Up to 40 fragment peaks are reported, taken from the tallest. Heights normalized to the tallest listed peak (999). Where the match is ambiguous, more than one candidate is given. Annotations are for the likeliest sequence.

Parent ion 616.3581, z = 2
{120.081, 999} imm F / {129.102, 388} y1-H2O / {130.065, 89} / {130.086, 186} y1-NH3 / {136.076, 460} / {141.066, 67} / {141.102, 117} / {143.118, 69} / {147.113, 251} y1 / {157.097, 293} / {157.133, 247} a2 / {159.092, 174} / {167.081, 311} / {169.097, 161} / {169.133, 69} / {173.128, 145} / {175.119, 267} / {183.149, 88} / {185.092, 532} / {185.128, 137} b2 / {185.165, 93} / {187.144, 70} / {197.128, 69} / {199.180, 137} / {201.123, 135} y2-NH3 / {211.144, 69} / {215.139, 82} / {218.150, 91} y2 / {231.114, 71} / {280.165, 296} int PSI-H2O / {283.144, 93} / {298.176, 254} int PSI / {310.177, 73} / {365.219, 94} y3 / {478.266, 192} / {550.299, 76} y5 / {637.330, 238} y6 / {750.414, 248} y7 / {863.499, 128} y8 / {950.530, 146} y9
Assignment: IAPSILSANFAK [toss-up] or LAPSILSANFAK [toss-up]
The sequence fits with Ile and with Leu.
Measured neutral mass: 1230.702 Da

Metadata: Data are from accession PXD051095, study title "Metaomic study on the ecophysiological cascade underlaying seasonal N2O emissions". Long-term metaproteomics, resolved with metagenomes, was combined with ex situ kinetic tests to study the ecophysiology of a nitrous oxide (N2O)-emitting wastewater treatment plant community across seasons. The aim was to find the environmental and operational triggers of nitrification imbalance that lead to N2O emissions. Runs are activated sludge biomass samples collected over time. The sample: organism: wastewater treatment plant microbial community; extract: total protein, tryptic peptides. Enzymatic digestion was performed using trypsin. The instrument in this experiment was Q Exactive Plus; ions were fragmented by HCD.